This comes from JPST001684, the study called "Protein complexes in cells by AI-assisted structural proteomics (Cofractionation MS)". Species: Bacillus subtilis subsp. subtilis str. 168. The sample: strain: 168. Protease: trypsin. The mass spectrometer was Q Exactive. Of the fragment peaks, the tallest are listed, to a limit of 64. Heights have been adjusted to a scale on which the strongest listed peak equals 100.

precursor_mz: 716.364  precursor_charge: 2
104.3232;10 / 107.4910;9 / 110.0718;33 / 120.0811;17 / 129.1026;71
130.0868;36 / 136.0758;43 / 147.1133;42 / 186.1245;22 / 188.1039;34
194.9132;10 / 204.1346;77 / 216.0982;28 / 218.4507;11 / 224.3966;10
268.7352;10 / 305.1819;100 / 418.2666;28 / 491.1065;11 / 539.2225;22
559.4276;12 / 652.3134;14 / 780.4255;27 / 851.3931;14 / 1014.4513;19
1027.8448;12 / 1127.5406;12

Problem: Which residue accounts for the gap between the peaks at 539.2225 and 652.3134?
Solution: Observed difference: 113.0909. Matching residue: leucine or isoleucine (L/I). Residue mass: 113.0841.

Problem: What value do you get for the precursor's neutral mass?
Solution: The calculation (m/z − 1.00728) × 2 returns 1430.713 Da.

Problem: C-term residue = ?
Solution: The residue is lysine (K).

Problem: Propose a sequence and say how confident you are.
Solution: NTADHIAQYLTGK
Conf.: confident, 99%
Could also be: none

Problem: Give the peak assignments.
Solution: 110.0718 Imm-H, 129.1026 y1-H2O, 130.0868 y1-NH3, 136.0758 Imm-Y, 147.1133 y1, 186.1245 y2-H2O, 188.1039 a2, 204.1346 y2, 216.0982 b2, 305.1819 y3, 418.2666 y4, 539.2225 b5, 652.3134 b6, 780.4255 y7, 851.3931 b8, 1127.5406 b10

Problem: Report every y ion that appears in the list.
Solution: y1, y2, y3, y4 and y7.

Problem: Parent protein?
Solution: DEAD-box ATP-dependent RNA helicase CshB (cshB, P54475), residues 256 to 268.